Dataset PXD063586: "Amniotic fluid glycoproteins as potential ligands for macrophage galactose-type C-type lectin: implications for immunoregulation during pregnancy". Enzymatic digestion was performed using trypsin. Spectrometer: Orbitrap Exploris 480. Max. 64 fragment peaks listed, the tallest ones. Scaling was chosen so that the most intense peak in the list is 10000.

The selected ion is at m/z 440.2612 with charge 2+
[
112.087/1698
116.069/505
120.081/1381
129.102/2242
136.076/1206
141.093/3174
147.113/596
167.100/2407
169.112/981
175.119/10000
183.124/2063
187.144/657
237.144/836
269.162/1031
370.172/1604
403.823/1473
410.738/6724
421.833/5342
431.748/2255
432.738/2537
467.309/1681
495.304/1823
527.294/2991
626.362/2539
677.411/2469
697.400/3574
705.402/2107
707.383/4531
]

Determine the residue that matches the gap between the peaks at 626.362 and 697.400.
For a gap of 71.038, the match is alanine (A), with residue mass 71.037.

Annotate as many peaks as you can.
175.119 → y1 +R
527.294 → y5
626.362 → y6 +V
697.400 → y7 +A
183.124 → b1 +[+26.0157]-R
269.162 → b5^2+
705.402 → b7 +PA
677.411 → a7
431.748 → p-NH3^2+
112.087 → immonium R-NH3

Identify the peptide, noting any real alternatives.
[+26.0157]-RAVSPPAR
Confidence in the match: high, 90%
Also possible: none close

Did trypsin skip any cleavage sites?
Missed cleavage count: 1; located after R1.

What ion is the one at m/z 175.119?
That peak, m/z 175.119, is y1: the last residue (R), charge 1+.

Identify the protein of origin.
Cysteine-rich secretory protein 3 (CRISP3, P54108), residues 51 to 58.

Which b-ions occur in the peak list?
b1, b5 and b7.